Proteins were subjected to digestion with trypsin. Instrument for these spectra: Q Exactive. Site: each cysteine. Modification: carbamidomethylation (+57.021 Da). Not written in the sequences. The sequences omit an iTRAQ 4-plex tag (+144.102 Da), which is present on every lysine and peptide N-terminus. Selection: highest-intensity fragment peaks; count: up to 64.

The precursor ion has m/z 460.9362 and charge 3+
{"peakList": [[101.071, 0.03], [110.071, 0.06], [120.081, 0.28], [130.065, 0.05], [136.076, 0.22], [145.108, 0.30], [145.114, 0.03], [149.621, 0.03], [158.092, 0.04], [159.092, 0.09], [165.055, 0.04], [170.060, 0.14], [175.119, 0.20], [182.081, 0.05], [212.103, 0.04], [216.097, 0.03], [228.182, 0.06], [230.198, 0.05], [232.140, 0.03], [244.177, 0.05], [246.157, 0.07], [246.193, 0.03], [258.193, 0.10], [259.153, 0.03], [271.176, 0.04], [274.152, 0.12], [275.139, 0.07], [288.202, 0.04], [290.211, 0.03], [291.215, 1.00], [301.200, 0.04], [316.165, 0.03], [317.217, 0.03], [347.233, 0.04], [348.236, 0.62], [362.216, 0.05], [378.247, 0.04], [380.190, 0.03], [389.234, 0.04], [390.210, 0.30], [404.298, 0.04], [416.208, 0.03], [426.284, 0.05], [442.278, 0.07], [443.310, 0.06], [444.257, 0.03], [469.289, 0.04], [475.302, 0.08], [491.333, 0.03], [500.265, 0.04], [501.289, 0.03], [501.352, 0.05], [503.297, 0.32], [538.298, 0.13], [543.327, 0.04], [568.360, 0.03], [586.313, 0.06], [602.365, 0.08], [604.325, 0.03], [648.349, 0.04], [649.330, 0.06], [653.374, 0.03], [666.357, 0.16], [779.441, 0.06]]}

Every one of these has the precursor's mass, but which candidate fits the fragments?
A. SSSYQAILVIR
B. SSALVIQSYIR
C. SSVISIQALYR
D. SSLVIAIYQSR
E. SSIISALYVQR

B.

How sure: 99%
Annotation: imm(Q) at 101.071, imm(Y) at 136.076, whole tag at 145.108, y1-NH3 at 158.092, y1 at 175.119, b1 at 232.140, y2-NH3 at 271.176, y2 at 288.202, a3 at 362.216, b3 at 390.210, a4 at 475.302, b4 at 503.297, y4 at 538.298, b5 at 602.365, y5-H2O at 648.349, y5-NH3 at 649.330, y5 at 666.357, y6 at 779.441